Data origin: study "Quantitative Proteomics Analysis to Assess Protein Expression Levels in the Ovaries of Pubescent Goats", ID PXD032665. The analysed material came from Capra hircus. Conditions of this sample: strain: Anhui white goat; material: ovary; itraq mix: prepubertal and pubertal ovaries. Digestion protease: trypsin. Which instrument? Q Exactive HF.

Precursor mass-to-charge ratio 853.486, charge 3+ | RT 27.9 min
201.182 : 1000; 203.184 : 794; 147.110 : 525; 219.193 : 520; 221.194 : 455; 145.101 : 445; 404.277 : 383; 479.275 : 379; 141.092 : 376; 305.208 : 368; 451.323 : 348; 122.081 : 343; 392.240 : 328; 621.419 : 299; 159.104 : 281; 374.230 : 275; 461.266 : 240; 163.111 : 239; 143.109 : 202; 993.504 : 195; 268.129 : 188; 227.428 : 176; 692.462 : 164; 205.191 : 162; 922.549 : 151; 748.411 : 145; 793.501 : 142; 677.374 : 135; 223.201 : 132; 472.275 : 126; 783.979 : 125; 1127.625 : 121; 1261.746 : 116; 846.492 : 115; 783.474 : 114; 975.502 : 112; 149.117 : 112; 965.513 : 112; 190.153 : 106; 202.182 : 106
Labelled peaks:
  451.323 y(1)
  621.419 y(3)
  692.462 y(4)
  793.501 y(5)
  922.549 y(6)
  783.474 y(9)++
  392.240 b(1)
  479.275 b(2)
  677.374 b(4)
  748.411 b(5)
  993.504 b(8)
  461.266 b(2)-H2O
  975.502 b(8)-H2O
  965.513 a(8)
  783.979 y(9)++ M+1
Interpretation: (+304.21)-SSPTASGTPNK(+304.21)ETAGLK(+304.21)
Posterior probability: 99%
Not ruled out: none in contention
Cleavages seen: 10 of 16
Measured neutral mass: 2557.436 Da
Residues the ladder does not order: P3-T4, S6-T8, P9-K11, G15-L16